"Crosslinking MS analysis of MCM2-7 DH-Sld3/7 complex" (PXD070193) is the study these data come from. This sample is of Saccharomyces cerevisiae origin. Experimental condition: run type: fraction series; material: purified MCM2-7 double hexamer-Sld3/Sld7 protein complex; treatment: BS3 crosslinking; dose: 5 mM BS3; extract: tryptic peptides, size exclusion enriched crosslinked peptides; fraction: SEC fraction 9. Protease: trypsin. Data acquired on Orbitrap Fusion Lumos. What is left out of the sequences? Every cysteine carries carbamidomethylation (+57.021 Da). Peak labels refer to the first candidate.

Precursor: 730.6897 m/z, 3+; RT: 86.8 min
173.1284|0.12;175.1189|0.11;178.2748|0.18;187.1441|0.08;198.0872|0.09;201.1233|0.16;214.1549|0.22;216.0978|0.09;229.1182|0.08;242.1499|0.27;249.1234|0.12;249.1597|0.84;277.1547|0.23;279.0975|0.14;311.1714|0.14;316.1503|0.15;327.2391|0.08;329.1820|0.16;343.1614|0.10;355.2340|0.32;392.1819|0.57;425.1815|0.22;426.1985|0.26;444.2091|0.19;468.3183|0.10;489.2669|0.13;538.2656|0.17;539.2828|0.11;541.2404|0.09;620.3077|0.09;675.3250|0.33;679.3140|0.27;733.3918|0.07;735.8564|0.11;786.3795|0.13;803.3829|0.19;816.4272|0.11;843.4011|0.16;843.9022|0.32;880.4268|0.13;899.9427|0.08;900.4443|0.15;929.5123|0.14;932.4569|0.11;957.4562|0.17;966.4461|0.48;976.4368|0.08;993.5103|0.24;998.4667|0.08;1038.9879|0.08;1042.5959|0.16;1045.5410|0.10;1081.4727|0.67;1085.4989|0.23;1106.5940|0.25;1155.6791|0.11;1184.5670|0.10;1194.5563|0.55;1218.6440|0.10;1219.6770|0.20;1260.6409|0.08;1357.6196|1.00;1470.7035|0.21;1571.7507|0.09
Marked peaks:
- 173.1284: internal LS-CO
- 175.1189: y1
- 198.0872: internal NT-H2O
- 201.1233: internal LS
- 216.0978: internal NT
- 229.1182: internal DL
- 249.1597: a2
- 277.1547: b2
- 279.0975: internal YD
- 311.1714: internal LNT-H2O
- 329.1820: internal LNT
- 343.1614: internal DLN
- 392.1819: b3
- 425.1815: y3
- 444.2091: internal DLNT
- 538.2656: y4
- 541.2404: y8++
- 675.3250: y5
- 679.3140: y10++
- 735.8564: y11++
- 786.3795: y12++
- 803.3829: y6
- 843.4011: y13++
- 843.9022: y13++ isotope
- 899.9427: y14++
- 900.4443: y14++ isotope
- 957.4562: y15++
- 966.4461: y7
- 1038.9879: y16++
- 1081.4727: y8
- 1194.5563: y9
- 1357.6196: y10
- 1470.7035: y11
- 1571.7507: y12
What it could be:
1. IYDLNTIYIDYQHLSM[Dioxidation]R: 90%
Modified residues: dioxidation on M16 | Theoretical neutral mass: 2189.0463 Da | Share of listed intensity explained: 66% | Cleavages seen: 15 of 16 | Organism: Saccharomyces cerevisiae | Precursor neutral mass: 2189.047 Da | Residues whose order the peaks leave open: S15-M16